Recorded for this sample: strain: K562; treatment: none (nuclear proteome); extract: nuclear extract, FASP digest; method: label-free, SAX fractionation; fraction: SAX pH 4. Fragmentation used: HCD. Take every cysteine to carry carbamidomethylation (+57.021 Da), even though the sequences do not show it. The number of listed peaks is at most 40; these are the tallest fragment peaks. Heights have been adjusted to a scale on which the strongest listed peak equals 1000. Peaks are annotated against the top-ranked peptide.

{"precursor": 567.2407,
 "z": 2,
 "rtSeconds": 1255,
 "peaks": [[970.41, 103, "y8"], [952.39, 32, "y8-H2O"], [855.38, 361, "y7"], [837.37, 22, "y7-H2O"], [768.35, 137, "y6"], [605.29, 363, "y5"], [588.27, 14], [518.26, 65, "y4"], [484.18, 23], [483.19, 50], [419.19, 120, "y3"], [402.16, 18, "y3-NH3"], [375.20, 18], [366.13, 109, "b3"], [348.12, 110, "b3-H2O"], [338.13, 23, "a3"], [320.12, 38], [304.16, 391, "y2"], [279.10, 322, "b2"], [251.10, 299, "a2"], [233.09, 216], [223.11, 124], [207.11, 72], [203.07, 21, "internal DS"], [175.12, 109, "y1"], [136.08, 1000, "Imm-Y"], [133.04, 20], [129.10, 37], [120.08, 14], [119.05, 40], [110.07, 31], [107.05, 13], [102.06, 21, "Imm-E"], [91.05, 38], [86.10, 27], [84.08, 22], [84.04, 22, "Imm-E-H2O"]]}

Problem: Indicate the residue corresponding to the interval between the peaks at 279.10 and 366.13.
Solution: Delta = 87.03; match: serine (S) (residue mass 87.03).

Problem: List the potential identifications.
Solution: YDSYSVDER
Estimated probability: 0.99